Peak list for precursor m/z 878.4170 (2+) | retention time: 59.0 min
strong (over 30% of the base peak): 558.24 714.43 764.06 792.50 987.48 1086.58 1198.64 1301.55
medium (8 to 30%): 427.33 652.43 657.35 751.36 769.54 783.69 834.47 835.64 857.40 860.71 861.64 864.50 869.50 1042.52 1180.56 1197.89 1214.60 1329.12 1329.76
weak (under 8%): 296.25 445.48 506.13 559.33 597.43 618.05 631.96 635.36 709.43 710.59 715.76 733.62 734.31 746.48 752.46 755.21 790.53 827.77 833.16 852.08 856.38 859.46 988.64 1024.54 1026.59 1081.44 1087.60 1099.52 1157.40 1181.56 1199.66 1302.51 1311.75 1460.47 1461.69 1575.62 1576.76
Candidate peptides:
- TAGPQSQVLC(+57.02)GVMMDR(+6.02) | 99%
Modified residues: carbamidomethylation on C10 and a heavy SILAC label on R16
Share of listed intensity explained: 79%
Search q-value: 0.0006
Protein match: Alpha-adducin (Add1, Q9QYC0)
Position in protein: 516-531
Species: Mus musculus
Neutral mass: 1754.819 Da
Annotation: y2 (296.25), y3 (427.33), y4 (558.24), y4 isotope (559.33), b7-H2O (652.43), y5 (657.35), y6 (714.43), b8-H2O (751.36), y13^2 (764.06), b8 (769.54), y14-H2O^2 (783.69), y14^2 (792.50), y7-H2O (856.38), y7-NH3 (857.40), b9-H2O (864.50), precursor-H2O^2 (869.50), y8 (987.48), y8 isotope (988.64), b10-H2O (1024.54), b10 (1042.52), y9 (1086.58), y9 isotope (1087.60), b11 (1099.52), b12-H2O (1180.56), b12 (1198.64), b12 isotope (1199.66), y10 (1214.60), y11 (1301.55), y11 isotope (1302.51), b13-H2O (1311.75), b13 (1329.76), b15 (1575.62), b15 isotope (1576.76)

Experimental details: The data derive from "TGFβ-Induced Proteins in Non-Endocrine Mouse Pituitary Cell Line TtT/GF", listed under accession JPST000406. The sample was sourced from Mus musculus. Sample details: strain: TtT/GF; material: cultured cells; silac mix: vehicle (light) and SB431542 TGFβ receptor I inhibitor (heavy); fraction: fraction 24. For digestion, trypsin was used. The mass spectrometer was LTQ Orbitrap. Fragments were measured at unit resolution, so match them within 0.5 m/z.